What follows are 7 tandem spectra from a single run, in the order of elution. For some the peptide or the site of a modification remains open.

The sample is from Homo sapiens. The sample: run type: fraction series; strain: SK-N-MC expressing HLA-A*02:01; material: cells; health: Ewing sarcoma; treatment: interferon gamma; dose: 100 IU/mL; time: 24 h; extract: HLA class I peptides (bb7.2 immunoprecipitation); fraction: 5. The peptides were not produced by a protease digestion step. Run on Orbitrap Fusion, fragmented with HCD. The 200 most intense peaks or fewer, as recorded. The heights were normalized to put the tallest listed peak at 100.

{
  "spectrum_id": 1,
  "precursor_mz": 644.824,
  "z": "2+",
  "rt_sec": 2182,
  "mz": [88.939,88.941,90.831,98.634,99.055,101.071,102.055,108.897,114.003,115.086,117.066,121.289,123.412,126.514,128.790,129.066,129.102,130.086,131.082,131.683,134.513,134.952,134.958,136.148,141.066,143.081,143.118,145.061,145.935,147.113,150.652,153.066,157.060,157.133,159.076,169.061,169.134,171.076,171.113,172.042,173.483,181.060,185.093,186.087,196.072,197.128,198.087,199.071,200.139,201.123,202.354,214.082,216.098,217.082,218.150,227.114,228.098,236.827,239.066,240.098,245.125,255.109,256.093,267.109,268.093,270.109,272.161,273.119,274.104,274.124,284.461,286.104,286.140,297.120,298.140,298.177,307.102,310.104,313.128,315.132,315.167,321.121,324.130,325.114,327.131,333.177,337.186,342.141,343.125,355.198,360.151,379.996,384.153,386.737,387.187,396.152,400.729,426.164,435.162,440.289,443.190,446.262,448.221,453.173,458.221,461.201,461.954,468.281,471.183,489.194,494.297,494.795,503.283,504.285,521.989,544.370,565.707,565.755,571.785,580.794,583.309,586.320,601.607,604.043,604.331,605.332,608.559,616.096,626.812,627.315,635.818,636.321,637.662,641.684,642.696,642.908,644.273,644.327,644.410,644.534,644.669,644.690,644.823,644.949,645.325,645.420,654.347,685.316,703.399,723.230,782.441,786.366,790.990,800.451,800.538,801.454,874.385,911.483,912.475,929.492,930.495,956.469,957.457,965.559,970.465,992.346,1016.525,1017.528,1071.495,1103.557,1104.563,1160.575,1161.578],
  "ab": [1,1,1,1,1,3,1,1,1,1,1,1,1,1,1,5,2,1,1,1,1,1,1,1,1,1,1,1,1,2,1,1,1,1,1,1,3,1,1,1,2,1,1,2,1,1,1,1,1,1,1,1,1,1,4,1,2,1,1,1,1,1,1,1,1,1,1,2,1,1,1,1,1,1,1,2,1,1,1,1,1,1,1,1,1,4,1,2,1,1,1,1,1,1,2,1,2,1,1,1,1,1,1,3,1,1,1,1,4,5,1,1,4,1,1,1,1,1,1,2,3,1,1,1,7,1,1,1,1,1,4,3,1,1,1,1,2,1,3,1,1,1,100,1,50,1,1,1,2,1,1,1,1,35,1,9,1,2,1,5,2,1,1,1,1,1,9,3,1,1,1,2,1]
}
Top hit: no peptide assigned

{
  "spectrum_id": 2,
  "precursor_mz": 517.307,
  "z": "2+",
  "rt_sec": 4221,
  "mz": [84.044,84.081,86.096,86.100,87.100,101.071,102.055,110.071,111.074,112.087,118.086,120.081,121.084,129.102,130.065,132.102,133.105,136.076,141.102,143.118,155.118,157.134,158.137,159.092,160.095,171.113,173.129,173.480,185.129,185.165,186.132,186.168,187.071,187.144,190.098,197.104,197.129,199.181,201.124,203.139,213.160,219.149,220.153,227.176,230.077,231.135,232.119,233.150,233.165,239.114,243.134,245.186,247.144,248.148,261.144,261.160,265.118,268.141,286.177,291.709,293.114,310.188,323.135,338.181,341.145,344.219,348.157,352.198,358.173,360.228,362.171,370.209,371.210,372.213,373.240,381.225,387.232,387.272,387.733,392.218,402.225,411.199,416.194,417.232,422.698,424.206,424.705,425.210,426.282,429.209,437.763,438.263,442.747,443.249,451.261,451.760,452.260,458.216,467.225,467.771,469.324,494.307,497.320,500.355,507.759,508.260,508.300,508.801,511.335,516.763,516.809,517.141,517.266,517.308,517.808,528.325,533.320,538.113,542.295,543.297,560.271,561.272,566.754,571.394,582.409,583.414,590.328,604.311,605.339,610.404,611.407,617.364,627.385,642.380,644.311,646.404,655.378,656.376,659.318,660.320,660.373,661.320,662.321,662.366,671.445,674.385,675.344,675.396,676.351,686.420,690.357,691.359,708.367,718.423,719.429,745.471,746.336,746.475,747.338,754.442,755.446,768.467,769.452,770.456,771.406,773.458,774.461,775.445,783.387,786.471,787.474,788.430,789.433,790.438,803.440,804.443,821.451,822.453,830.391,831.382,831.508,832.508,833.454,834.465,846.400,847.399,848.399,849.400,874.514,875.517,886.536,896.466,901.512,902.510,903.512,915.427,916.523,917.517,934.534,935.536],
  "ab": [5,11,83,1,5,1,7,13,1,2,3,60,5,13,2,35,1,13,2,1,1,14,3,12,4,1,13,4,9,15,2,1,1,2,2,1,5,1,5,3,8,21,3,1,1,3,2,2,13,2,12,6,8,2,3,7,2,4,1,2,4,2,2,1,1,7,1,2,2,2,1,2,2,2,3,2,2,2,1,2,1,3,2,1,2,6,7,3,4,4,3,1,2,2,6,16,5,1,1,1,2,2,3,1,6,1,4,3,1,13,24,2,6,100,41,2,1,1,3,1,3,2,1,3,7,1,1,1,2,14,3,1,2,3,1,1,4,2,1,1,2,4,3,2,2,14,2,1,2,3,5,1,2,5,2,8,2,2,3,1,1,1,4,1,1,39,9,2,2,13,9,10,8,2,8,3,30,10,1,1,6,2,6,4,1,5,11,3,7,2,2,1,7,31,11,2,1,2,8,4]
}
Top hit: VLGRALYEL (98%)
Mods: none | Chemical formula: C48H80N12O13 | Theoretical neutral mass: 1032.5968 Da
Explained peaks:
  132.102 y1
  261.144 y2
  424.206 y3
  821.451 y7
  934.534 y8
  467.771 y8^2+
  213.160 b2
  426.282 b4
  497.320 b5
  610.404 b6
  902.510 b8
  451.760 b8^2+
  243.134 y2-H2O
  803.440 y7-H2O
  402.225 y7-H2O^2+
  916.523 y8-H2O
  917.517 y8-NH3
  185.165 a2
  469.324 a5
  582.409 a6
  874.514 a8
  508.300 precursor-H2O^2+
  517.308 precursor^2+
  143.118 LG-CO internal
  157.134 AL-CO internal
  171.113 LG internal
  185.129 AL internal
  265.118 YE-CO internal
  293.114 YE internal
  84.044 Imm-E-H2O
  86.096 Imm-L/I
  102.055 Imm-E
  112.087 Imm-R-NH3
  136.076 Imm-Y
  87.100 Imm-L/I isotope
  133.105 y1 isotope
  158.137 AL-CO internal isotope
  186.132 AL internal isotope
  186.168 a2 isotope
  425.210 y3 isotope
  452.260 b8^2+ isotope
  508.801 precursor-H2O^2+ isotope
  517.808 precursor^2+ isotope
  583.414 a6 isotope
  611.407 b6 isotope
  804.443 y7-H2O isotope
  822.453 y7 isotope
  875.517 a8 isotope
  903.512 b8 isotope
  935.536 y8 isotope
Further peaks fit a co-eluting peptide: FLVGERVTL (2+, m/z 517.31): y2 233.150, b2 261.160, b3 360.228, y5 617.364, y6 674.385, y8 886.536

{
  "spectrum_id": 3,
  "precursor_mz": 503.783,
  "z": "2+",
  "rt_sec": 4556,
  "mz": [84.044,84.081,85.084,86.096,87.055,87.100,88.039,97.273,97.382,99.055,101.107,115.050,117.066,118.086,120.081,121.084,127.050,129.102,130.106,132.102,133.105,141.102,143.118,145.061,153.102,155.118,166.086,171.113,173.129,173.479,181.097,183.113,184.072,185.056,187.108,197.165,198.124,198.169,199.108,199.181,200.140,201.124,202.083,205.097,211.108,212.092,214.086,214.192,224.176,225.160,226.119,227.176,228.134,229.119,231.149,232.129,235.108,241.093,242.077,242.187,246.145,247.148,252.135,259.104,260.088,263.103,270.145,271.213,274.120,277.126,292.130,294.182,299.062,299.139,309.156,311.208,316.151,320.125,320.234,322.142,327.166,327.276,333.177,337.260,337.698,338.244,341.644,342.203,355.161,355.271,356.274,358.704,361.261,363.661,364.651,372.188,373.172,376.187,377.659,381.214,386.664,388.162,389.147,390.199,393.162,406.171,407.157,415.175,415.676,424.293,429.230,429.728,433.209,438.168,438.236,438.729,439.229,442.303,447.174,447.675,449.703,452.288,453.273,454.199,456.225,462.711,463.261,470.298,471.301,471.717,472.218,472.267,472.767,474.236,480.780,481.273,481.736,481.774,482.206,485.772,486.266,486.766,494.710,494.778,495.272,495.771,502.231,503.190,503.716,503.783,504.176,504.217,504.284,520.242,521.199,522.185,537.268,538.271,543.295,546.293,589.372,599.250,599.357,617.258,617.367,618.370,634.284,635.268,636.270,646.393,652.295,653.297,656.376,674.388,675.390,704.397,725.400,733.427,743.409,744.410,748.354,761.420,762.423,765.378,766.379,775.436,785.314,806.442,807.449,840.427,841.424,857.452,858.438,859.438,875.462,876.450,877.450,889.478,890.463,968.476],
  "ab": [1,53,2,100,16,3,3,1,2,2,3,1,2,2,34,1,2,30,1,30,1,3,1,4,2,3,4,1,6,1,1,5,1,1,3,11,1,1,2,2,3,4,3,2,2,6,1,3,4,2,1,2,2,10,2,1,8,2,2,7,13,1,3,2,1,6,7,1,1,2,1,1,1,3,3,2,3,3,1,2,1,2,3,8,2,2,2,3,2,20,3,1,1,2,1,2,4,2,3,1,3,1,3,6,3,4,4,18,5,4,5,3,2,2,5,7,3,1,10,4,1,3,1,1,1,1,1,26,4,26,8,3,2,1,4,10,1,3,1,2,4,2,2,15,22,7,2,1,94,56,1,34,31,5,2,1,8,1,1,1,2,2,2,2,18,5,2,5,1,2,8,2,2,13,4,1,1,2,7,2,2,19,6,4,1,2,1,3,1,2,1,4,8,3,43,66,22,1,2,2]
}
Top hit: KLIDFGSLN (75%)
Explained peaks:
  246.145 y2
  333.177 y3
  390.199 y4
  537.268 y5
  652.295 y6
  765.378 y7
  242.187 b2
  355.271 b3
  470.298 b4
  617.367 b5
  674.388 b6
  337.698 b6^2+
  761.420 b7
  381.214 b7^2+
  115.050 y1-H2O
  228.134 y2-H2O
  229.119 y2-NH3
  316.151 y3-NH3
  372.188 y4-H2O
  373.172 y4-NH3
  520.242 y5-NH3
  634.284 y6-H2O
  635.268 y6-NH3
  748.354 y7-NH3
  224.176 b2-H2O
  225.160 b2-NH3
  337.260 b3-H2O
  338.244 b3-NH3
  452.288 b4-H2O
  453.273 b4-NH3
  599.357 b5-H2O
  656.376 b6-H2O
  743.409 b7-H2O
  101.107 a1
  214.192 a2
  327.276 a3
  442.303 a4
  589.372 a5
  646.393 a6
  733.427 a7
  494.778 precursor-H2O^2+
  495.272 precursor-NH3^2+
  503.783 precursor^2+
  117.066 GS-CO internal
  127.050 GS-H2O internal
  145.061 GS internal
  173.129 SL-CO internal
  183.113 SL-H2O internal
  199.181 LI-CO internal
  201.124 SL internal
  205.097 FG internal
  227.176 LI internal
  235.108 DF-CO internal
  263.103 DF internal
  274.120 FGS-H2O internal
  292.130 FGS internal
  320.125 DFG internal
  342.203 LID internal
  376.187 IDF internal
  407.157 DFGS internal
  433.209 IDFG internal
  84.081 Imm-K-NH3
  86.096 Imm-L/I
  87.055 Imm-N
  88.039 Imm-D
  120.081 Imm-F
  85.084 Imm-K-NH3 isotope
  87.100 Imm-L/I isotope
  121.084 Imm-F isotope
  247.148 y2 isotope
  356.274 b3 isotope
  471.301 b4 isotope
  495.771 precursor-NH3^2+ isotope
  504.284 precursor^2+ isotope
  538.271 y5 isotope
  618.370 b5 isotope
  636.270 y6-NH3 isotope
  653.297 y6 isotope
  675.390 b6 isotope
  744.410 b7-H2O isotope
  762.423 b7 isotope
  766.379 y7 isotope

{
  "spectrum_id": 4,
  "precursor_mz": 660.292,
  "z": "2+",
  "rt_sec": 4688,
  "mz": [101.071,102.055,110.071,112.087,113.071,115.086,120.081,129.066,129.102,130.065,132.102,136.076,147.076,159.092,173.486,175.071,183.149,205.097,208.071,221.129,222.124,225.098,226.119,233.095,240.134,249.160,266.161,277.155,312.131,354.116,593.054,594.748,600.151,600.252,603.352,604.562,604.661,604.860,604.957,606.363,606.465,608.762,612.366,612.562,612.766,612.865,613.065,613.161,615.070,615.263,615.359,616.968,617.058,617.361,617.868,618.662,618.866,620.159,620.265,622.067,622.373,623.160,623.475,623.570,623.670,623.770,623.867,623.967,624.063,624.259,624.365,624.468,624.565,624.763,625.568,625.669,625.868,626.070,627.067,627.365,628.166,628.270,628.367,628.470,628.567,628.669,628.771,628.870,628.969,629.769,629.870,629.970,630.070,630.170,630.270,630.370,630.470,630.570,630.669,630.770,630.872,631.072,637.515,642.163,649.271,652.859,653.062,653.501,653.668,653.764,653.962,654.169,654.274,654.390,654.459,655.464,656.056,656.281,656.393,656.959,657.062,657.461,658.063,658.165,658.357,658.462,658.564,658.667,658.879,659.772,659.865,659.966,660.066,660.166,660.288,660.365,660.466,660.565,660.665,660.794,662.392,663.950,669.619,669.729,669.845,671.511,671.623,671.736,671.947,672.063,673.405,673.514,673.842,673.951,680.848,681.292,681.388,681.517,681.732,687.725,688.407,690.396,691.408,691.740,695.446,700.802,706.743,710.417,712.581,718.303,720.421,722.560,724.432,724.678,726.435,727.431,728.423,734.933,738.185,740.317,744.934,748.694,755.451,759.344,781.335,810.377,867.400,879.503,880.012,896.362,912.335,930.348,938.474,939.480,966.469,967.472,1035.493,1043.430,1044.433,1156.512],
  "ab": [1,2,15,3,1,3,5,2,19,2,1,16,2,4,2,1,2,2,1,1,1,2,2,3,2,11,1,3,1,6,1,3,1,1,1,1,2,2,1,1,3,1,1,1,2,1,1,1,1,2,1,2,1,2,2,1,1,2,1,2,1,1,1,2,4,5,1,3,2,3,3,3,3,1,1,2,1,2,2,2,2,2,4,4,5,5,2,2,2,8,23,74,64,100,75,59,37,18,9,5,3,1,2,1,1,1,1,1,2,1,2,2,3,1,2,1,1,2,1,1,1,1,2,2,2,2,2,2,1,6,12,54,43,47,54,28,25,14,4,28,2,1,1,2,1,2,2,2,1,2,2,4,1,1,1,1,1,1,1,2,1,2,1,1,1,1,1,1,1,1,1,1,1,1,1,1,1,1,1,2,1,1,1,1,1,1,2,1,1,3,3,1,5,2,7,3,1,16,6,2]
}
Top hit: unassigned

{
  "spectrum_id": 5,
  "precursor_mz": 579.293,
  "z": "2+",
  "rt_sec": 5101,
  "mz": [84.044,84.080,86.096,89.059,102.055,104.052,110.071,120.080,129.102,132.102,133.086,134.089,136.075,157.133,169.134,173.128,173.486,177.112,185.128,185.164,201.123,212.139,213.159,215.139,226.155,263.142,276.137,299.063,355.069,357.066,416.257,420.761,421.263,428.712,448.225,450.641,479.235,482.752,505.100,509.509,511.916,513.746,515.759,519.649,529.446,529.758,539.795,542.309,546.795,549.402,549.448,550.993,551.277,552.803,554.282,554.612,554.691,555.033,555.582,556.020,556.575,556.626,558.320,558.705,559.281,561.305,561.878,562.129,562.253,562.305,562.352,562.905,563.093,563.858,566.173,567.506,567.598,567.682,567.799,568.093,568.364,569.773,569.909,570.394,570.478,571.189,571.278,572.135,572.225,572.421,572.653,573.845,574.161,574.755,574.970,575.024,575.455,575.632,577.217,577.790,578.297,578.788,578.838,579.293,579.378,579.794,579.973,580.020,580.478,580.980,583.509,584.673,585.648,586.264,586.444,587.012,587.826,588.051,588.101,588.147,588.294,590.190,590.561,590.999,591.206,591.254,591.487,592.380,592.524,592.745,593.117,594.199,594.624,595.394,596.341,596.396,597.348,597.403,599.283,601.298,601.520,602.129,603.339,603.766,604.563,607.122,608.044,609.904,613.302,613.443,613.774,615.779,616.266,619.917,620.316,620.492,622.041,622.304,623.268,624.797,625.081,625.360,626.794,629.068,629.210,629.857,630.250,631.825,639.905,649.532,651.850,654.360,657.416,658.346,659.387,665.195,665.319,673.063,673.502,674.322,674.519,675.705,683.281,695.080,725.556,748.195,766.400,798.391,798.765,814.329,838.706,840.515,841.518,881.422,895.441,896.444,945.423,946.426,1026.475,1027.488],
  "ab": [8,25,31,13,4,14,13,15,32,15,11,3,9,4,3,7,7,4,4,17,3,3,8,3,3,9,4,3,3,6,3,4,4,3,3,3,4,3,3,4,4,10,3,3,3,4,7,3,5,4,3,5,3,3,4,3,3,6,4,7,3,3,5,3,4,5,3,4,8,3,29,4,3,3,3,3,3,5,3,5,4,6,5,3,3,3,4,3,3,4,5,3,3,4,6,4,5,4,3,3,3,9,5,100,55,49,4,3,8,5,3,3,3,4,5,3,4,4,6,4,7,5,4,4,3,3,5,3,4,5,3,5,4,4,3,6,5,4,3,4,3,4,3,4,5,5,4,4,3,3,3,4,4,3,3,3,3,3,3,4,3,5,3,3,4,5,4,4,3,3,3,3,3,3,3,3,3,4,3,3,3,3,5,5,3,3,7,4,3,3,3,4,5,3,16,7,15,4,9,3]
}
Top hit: VLM(+15.99)KFMEML (90%)
Mods: oxidation on M3 | Chemical formula: C52H88N10O13S3 | Theoretical neutral mass: 1156.5694 Da
Explained peaks:
  132.102 y1
  263.142 y2
  798.391 y6
  945.423 y7
  529.758 y8^2+
  213.159 b2
  766.400 b6
  895.441 b7
  448.225 b7^2+
  1026.475 b8
  513.746 b8^2+
  881.422 y7-CH4SO
  185.164 a2
  579.293 precursor^2+
  84.044 Imm-E-H2O
  84.080 Imm-K-NH3
  86.096 Imm-L/I
  102.055 Imm-E
  104.052 Imm-M
  120.080 Imm-F
  579.794 precursor^2+ isotope
  896.444 b7 isotope
  946.426 y7 isotope
  1027.488 b8 isotope

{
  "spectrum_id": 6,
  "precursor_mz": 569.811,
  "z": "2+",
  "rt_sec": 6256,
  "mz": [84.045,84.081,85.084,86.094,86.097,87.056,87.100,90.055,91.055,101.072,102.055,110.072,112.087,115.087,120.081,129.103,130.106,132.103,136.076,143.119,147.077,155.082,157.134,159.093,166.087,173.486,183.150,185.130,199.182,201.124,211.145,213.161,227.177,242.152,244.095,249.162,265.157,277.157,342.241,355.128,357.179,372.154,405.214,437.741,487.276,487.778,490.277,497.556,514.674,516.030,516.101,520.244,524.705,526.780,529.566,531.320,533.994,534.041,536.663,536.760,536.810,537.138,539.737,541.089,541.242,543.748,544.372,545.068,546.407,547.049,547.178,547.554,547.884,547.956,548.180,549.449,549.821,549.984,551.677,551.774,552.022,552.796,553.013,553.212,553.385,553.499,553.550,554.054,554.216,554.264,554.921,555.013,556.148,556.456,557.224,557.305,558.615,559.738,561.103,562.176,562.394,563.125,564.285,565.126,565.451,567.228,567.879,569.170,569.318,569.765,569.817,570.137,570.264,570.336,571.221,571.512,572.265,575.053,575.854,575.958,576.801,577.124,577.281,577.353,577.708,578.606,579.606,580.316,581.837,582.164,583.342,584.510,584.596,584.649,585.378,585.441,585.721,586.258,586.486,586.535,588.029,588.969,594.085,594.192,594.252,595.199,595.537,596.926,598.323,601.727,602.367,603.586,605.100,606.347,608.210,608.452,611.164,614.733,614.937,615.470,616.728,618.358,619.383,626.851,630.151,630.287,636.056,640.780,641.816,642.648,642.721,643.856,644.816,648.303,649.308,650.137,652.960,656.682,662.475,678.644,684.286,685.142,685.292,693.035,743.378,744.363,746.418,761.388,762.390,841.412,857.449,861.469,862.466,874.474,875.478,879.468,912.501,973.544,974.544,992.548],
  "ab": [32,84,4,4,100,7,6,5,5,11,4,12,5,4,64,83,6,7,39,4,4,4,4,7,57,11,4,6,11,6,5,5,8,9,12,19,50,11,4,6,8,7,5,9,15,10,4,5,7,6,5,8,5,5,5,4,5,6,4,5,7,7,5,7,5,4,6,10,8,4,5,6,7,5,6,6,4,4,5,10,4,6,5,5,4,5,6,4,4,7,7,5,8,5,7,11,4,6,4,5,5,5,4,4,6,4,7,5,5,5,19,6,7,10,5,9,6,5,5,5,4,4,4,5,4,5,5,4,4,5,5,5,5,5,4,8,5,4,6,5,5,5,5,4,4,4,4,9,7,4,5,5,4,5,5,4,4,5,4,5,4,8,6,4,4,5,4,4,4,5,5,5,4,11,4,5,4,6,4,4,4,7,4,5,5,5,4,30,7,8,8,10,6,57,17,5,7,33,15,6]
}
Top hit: YLQDQLIVF (95%)
Mods: none | Chemical formula: C55H83N11O15 | Theoretical neutral mass: 1137.6070 Da
Explained peaks:
  166.087 y1
  265.157 y2
  619.383 y5
  277.157 b2
  405.214 b3
  520.244 b4
  648.303 b5
  761.388 b6
  874.474 b7
  973.544 b8
  630.287 b5-H2O
  743.378 b6-H2O
  744.363 b6-NH3
  857.449 b7-NH3
  249.162 a2
  569.817 precursor^2+
  357.179 LQD internal
  372.154 QDQ internal
  84.045 Imm-Q-NH3
  86.097 Imm-L/I
  101.072 Imm-Q
  120.081 Imm-F
  136.076 Imm-Y
  87.100 Imm-L/I isotope
  649.308 b5 isotope
  762.390 b6 isotope
  875.478 b7 isotope
  974.544 b8 isotope

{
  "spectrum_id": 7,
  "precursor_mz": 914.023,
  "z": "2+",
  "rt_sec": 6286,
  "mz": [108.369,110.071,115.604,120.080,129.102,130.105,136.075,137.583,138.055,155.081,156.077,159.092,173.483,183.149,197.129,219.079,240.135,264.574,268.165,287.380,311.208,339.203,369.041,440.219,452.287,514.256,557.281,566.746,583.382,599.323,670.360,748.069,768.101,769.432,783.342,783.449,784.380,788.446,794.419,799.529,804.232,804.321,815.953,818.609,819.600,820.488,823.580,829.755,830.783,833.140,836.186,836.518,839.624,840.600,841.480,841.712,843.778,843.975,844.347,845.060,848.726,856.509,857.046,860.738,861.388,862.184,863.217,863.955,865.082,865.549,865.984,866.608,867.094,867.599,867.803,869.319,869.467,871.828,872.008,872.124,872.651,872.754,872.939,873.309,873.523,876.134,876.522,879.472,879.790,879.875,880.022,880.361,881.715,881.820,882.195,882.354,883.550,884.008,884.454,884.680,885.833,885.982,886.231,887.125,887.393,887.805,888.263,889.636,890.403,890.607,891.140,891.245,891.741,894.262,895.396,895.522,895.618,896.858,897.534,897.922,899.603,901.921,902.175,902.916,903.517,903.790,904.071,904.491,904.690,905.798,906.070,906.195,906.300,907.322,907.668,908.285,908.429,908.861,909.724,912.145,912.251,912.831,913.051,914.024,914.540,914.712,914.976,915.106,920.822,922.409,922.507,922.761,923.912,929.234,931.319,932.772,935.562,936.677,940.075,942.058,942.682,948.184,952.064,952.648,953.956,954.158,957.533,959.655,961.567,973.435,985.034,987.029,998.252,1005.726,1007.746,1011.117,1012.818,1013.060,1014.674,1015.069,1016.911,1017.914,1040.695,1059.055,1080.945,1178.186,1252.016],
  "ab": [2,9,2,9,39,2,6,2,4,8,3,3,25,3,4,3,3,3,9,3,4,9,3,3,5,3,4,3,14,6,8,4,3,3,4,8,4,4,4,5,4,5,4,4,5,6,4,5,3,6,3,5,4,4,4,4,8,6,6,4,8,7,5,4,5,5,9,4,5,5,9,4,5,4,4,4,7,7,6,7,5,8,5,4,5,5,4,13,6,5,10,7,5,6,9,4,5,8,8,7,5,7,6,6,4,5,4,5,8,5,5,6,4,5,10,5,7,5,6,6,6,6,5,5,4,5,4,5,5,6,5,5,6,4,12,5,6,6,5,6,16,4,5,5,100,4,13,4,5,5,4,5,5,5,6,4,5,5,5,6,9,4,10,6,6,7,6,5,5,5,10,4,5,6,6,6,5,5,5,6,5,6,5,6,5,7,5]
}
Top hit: unidentified